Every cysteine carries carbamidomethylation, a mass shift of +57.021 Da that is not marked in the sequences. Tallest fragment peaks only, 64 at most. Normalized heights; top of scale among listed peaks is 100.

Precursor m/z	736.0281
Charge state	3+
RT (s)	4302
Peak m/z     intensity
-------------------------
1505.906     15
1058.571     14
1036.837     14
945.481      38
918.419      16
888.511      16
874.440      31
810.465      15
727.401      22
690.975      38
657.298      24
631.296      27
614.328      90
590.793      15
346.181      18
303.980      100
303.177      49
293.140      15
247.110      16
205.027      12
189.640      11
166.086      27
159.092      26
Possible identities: {"VM[+15.9949]VATQEQMNLAM[+15.9949]LPVDQR": "highly likely"}
Modified residues: oxidation on M2 and oxidation on M13
Calculated mass: 2205.0592 Da
Share of listed intensity explained: 43%
Protein match: NADH dehydrogenase [ubiquinone] 1 beta subcomplex subunit 7 (ndufb7, Q6P6E5)
Position in protein: 38-56
Taxon: Danio rerio
Neutral mass: 2205.062 Da
Peak labels: 247.110 = b2+, 303.177 = y2+, 346.181 = b3+, 614.328 = y5+, 727.401 = y6+, 874.440 = y7+, 945.481 = y8+, 1058.571 = y9+

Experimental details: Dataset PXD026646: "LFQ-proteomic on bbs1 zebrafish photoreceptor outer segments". The analysed material came from Danio rerio. Outer segments isolated from dissected retinae, sucrose gradient enrichment, iST kit digestion (trypsin), iRT spike-in; nanoLC C18 (M-Class) on Q Exactive HF-X, DDA top20 HCD, label-free quantification. Conditions of this sample: material: photoreceptor outer segments (retina); genotype: wild type sibling; time: adult, 5 months; extract: sucrose gradient enriched outer segments. The protease used was trypsin. MS2 fragmentation method: HCD.